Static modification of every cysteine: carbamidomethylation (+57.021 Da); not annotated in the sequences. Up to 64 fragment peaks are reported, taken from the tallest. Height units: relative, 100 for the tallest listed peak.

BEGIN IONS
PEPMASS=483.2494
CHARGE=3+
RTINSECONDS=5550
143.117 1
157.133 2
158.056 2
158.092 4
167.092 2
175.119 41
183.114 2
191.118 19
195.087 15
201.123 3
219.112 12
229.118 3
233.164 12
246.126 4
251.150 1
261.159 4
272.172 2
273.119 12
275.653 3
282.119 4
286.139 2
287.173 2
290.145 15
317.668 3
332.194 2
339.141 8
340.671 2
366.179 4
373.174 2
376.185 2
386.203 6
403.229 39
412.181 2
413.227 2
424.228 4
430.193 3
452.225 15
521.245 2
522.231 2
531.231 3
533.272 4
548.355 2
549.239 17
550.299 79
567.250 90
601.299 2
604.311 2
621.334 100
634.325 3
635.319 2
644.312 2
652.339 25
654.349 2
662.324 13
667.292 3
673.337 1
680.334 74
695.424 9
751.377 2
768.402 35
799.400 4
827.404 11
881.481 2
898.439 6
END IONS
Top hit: HGSGLDLFAFIDR
Match confidence: 99%
Modifications: none
Molecular formula: C66H98N18O19
Monoisotopic mass: 1446.7256 Da
Precursor mass error: +0.6 ppm
Matched intensity: 92%
Protein match: PAS domain-containing serine/threonine-protein kinase (PASK, Q96RG2)
Protein's organism: Homo sapiens
Observed mass: 1446.726 Da
Peaks accounted for:
* 158.092 = y1-NH3
* 167.092 = a2
* 175.119 = y1
* 191.118 = FA-CO internal
* 195.087 = b2
* 201.123 = LD-CO internal
* 219.112 = FA internal
* 229.118 = LD internal
* 233.164 = LF-CO internal
* 261.159 = LF internal
* 273.119 = y2-NH3
* 275.653 = y4^2
* 282.119 = b3
* 286.139 = GLD internal
* 290.145 = y2
* 332.194 = LFA internal
* 339.141 = b4
* 340.671 = b7^2
* 366.179 = FAF internal
* 373.174 = SGLD internal
* 376.185 = DLF internal
* 386.203 = y3-NH3
* 403.229 = y3
* 424.228 = a5
* 452.225 = b5
* 533.272 = y4-NH3
* 549.239 = b6-H2O
* 550.299 = y4
* 567.250 = b6
* 604.311 = y5-NH3
* 621.334 = y5
* 652.339 = a7
* 662.324 = b7-H2O
* 680.334 = b7
* 751.377 = y6-NH3
* 768.402 = y6
* 827.404 = b8
* 881.481 = y7
* 898.439 = b9

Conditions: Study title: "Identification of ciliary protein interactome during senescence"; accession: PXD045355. Sample species: Homo sapiens. The study asks how the ciliary protein FBF1 moves from the ciliary base to the nucleus during senescence in stressed renal epithelial cells. BirA-based proximity labelling with FBF1 as bait (compared with BirA alone) was done in unirradiated cells and 10 days after ionizing radiation. APEX2 proximity labelling with CENEXIN1 (ODF2) as bait (compared with APEX2 alone) identified further interactors. The sample: strain: RPTEC/TERT1; material: renal proximal tubular epithelial cells; genotype: APEX2 only; extract: streptavidin enrichment of biotinylated proteins. Protease used: trypsin. Spectra were acquired on Q Exactive.